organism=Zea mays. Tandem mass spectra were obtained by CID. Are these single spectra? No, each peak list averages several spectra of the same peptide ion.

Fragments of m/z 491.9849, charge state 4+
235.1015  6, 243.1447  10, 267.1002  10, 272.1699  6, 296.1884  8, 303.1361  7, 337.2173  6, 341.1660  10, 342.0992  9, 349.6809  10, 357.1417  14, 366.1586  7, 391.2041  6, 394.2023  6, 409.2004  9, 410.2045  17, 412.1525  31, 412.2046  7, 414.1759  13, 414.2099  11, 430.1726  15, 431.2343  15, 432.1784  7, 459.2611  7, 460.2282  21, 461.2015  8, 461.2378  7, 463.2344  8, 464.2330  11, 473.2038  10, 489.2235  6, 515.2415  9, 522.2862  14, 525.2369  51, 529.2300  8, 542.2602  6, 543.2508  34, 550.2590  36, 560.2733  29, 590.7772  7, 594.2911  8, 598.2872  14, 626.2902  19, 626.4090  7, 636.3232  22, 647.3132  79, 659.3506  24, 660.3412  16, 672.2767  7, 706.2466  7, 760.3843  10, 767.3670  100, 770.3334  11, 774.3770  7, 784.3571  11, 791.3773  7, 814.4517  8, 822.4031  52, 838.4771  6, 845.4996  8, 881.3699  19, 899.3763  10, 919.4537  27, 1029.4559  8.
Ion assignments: 431.2343 is y3, 560.2733 is y4, 659.3506 is y5, 822.4031 is y6, 919.4537 is y7, 460.2282 is y7++, 430.1726 is b3, 543.2508 is b4, 784.3571 is b7, 899.3763 is b8, 414.2099 is y3-NH3, 542.2602 is y4-H2O, 412.1525 is b3-H2O, 525.2369 is b4-H2O, 881.3699 is b8-H2O, 357.1417 is PSGD internal, 414.1759 is EHF internal, 489.2235 is PYVE internal, 529.2300 is YVEH internal, 626.2902 is PYVEH internal
Peptide matches:
1. EYHLPSGDFPYVEHFK (99%)
Formula: C94H125N21O26
Bond coverage: 9 of 15